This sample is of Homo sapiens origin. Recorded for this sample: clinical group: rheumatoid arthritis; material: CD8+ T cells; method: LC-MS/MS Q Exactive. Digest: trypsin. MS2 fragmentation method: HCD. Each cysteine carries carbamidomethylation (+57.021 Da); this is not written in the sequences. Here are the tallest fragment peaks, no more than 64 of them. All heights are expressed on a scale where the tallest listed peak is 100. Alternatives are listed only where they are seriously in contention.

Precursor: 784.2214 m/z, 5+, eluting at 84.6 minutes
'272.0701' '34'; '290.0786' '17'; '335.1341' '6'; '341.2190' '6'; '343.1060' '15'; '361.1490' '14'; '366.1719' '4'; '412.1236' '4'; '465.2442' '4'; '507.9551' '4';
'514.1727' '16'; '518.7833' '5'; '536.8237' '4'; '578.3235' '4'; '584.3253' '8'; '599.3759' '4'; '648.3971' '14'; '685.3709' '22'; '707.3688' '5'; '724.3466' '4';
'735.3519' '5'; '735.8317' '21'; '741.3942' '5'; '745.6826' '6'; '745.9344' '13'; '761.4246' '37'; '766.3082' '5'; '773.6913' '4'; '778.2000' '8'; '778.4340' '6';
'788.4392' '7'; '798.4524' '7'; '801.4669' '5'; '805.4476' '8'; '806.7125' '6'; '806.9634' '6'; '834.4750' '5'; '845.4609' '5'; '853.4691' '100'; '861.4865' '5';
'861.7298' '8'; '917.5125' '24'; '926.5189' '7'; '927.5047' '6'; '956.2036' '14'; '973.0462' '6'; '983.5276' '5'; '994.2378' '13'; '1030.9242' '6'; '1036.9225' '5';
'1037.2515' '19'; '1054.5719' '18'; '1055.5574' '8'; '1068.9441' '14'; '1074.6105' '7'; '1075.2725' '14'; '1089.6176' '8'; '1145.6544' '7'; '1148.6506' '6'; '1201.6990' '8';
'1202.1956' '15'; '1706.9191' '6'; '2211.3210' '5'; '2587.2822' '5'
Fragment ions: b2-18 (272.0701), b2 (290.0786), int NGY (335.1341), b3-18 (343.1060), int LDHV (465.2442), y13^3 (507.9551), b5-18 (514.1727), y9-18^2 (518.7833), y5 (584.3253), y6 (685.3709), y13^2 (761.4246), y7 (798.4524), y21^3 (801.4669), y22^3 (834.4750), y15^2 (853.4691), y16^2 (917.5125), y8 (926.5189), y25^3 (956.2036), y17-17^2 (973.0462), y27^3 (1036.9225), y27^3 M+1 (1037.2515), y9 (1054.5719), y28^3 (1074.6105), y21^2 (1201.6990), y21^2 M+1 (1202.1956)
Peptide matches: {"ECANGYLELLDHVLLTLQKPSPELKQQLTGHSKR picked at isotope +1": "85%"}
Monoisotopic mass: 3915.0677 Da
Source protein: Talin-1 (TLN1, Q9Y490)
Protein positions: 2242-2275
Taxon: Homo sapiens
Observed mass: 3916.071 Da (M+1 peak)
Stretches of unproven order: E1-C2, A3-Y6, E8-L9, L10-H12, L14-Q18, P20-S21, P22-K25, G30-R34